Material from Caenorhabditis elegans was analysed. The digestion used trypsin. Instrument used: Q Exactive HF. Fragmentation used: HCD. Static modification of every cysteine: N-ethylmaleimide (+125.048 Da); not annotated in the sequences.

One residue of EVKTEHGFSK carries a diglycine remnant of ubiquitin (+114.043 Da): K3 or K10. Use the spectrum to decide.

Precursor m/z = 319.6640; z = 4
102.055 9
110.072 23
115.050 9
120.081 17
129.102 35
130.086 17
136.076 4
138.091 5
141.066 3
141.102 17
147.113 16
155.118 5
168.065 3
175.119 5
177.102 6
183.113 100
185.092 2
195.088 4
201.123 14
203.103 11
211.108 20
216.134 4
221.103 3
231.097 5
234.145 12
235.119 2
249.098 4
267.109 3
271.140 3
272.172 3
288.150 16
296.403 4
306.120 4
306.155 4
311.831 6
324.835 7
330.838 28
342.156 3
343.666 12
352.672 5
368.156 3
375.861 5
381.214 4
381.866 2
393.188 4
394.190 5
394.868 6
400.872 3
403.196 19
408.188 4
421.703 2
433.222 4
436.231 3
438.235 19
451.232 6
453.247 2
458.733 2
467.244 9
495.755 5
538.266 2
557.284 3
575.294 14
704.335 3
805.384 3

y5++ at 288.150, y7++ at 403.196 and y4 at 438.235: consistent with K3, not with K10. EVK[+114.0429]TEHGFSK, modified at K3.

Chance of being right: 99%
Fragment ions:
a1 102.055
imm(H) 110.072
imm(F) 120.081
y1-H2O 129.102
y1-NH3 130.086
y1 147.113
int. HG 195.088
a2 201.123
int. TE-CO 203.103
b2-H2O 211.108
y2-H2O 216.134
int. TE 231.097
y2 234.145
int. EH-H2O 249.098
int. EH 267.109
y5++ 288.150
int. HGF 342.156
y6-H2O++ 343.666
y6++ 352.672
int. TEH 368.156
y3 381.214
y7-H2O++ 394.190
y7++ 403.196
y4 438.235
b3-H2O 453.247
y5-H2O 557.284
y5 575.294
y6 704.335
y7 805.384